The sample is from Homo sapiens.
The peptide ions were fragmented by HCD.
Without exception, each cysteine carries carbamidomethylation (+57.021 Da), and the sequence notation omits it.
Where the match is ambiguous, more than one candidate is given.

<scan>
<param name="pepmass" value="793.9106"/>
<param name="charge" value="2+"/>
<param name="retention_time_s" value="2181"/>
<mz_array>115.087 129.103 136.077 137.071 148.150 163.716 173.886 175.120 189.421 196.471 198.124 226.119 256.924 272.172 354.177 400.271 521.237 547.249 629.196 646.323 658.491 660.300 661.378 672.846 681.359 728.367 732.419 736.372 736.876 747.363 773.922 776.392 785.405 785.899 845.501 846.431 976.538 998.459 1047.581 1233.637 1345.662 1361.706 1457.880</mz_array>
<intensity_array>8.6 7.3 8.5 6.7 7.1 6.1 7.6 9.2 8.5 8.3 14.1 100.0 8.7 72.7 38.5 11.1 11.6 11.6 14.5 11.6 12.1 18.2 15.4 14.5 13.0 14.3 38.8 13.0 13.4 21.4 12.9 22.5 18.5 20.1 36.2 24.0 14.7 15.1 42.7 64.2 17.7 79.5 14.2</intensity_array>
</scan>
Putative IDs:
- PQQGEAMLANFKPR (confident, 99%)
Modifications: none
Mass error: +2.0 ppm
Share of listed intensity explained: 66%
Cleavages seen: 10 of 13
From protein: Gigaxonin (GAN, Q9H2C0)
Taxon: Homo sapiens
Matched peaks:
175.120	y1
272.172	y2
400.271	y3
661.378	y5
732.419	y6
845.501	y7
976.538	y8
1047.581	y9
1233.637	y11
1361.706	y12
681.359	y12++
226.119	b2
354.177	b3
672.846	y12-NH3++
736.372	y13-H2O++
736.876	y13-NH3++
198.124	a2
785.405	prec-NH3++